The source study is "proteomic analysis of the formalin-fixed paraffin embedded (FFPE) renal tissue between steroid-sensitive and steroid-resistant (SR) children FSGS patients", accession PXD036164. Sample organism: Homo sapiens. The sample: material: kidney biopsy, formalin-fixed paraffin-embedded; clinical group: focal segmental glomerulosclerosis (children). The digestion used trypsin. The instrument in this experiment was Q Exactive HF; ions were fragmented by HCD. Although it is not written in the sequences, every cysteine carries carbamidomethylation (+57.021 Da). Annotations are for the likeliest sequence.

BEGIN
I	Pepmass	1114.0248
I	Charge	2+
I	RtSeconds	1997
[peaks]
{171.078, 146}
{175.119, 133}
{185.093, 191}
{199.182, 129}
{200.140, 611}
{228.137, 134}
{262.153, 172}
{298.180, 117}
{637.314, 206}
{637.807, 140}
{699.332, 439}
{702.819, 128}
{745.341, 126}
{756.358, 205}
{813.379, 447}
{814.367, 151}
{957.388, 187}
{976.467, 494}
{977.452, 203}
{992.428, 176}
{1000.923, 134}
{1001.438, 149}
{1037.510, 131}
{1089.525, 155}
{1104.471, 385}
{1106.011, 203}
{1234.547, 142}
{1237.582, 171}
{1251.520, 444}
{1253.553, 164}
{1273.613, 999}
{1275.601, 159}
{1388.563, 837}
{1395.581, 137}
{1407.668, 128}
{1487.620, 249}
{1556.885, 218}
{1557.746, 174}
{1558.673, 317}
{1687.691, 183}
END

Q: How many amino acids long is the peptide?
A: Number of residues: 18.

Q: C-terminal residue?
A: R, arginine.

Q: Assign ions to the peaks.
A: y1 +R 175.12, y2 +S 262.15, y7 957.39, y9 +FF 1251.52, y10 +H 1388.56, y11 +V 1487.62, y12 +A 1558.67, y13 +E 1687.69, y16(2+) +QNA 1000.92, y16-NH3(2+) 992.43, a2 199.18

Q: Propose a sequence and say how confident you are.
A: IIQNAEAVHFFCNYEESR
Probability: 99%
Other candidates: none

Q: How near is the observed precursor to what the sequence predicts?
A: m/z (calc) = 1114.0155; error = +8.4 ppm.

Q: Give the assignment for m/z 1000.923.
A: At m/z 1000.923 the ion is y16(2+), which denotes the last 16 residues (QNAEAVHFFCNYEESR), charge 2+.